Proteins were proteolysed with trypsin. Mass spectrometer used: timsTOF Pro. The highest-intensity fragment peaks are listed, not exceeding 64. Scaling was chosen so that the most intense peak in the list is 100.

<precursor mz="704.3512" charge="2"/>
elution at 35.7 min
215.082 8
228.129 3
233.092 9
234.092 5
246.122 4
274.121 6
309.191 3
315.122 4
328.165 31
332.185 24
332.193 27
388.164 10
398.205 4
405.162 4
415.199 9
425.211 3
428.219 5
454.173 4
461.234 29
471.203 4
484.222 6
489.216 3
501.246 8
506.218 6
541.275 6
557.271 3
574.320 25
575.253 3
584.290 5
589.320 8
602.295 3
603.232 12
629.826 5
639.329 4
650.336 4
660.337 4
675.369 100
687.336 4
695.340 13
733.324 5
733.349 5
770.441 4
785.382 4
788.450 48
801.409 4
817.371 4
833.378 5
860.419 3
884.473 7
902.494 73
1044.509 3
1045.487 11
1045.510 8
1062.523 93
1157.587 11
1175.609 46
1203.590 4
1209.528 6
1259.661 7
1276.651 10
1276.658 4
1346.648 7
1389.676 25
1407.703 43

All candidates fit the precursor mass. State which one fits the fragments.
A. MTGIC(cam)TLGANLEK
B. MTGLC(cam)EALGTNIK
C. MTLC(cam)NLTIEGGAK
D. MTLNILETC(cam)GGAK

Option C.

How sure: 0.99
Peak annotations:
  675.369 y_7
  1062.523 y_10
  902.494 y_9
  788.450 y_8
  1175.609 y_11
  1407.703 parent
  328.165 b_3-H2O
  461.234 y_5
  332.193 y_4
  574.320 y_6
  695.340 parent-H2O(2+)
  603.232 b_5-NH3
  1157.587 y_11-H2O
  1045.487 y_10-NH3
  388.164 internal LC(cam)N
  233.092 b_2
  215.082 b_2-H2O
  501.246 internal LC(cam)NL
  274.121 internal LC(cam)
  629.826 y_12-H2O(2+)
  1276.658 y_12
  770.441 y_8-H2O
  1044.509 y_10-H2O
  489.216 internal TLC(cam)N